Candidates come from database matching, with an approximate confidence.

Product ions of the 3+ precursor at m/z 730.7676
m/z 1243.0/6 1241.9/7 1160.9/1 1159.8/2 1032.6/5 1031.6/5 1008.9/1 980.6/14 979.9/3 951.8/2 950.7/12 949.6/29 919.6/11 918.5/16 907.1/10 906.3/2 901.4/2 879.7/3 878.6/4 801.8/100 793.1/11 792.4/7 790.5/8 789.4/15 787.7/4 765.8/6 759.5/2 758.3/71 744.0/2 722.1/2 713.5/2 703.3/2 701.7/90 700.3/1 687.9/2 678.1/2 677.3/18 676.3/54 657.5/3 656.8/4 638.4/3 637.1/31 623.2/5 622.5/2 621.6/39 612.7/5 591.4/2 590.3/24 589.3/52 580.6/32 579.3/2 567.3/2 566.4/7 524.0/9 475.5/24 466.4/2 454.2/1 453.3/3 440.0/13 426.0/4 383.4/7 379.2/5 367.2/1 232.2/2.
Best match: [+229.1629]-HVLGEIAPLLELSPIFGR
Match confidence: firm
PTMs: a TMT 6/10/11-plex tag on the N-terminus
Elemental formula: C100[13C]4H169N24[15N]O26
Calculated monoisotopic mass: 2189.2775 Da
Cleavages seen: 14 of 17
From protein: ATP-binding cassette sub-family E member 1 (PAPYR_11696, A0ABQ8U5P2)
Location: 214-231
Fragment assignments: {"y2": 232.2, "y3": 379.2, "y5": 589.3, "y6": 676.3, "y7": 789.4, "y8": 918.5, "y9": 1031.6, "y11": 1241.9, "y11(2+)": 621.6, "y12(2+)": 656.8, "y13(2+)": 713.5, "b1": 367.2, "b2": 466.4, "b3": 579.3, "b5(2+)": 383.4, "b6": 878.6, "b6(2+)": 440.0, "b7": 949.6, "b7(2+)": 475.5, "b8(2+)": 524.0, "b9(2+)": 580.6, "b10(2+)": 637.1, "b11(2+)": 701.7, "b12(2+)": 758.3, "b13(2+)": 801.8, "b13-18(2+)": 792.4, "y5+i": 590.3, "y6+i": 677.3, "y7+i": 790.5, "b6+i": 879.7, "y8+i": 919.6, "b7+i": 950.7, "y11+i": 1243.0}

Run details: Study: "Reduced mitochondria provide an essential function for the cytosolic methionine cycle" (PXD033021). The specimen is from Paratrimastix pyriformis. Sample details: material: cells; tmt channels: differential centrifugation subcellular fractions (LOPIT). The proteins were cleaved with trypsin. Measured on Orbitrap Fusion (CID). Expect fragment mass errors of up to 0.5 m/z.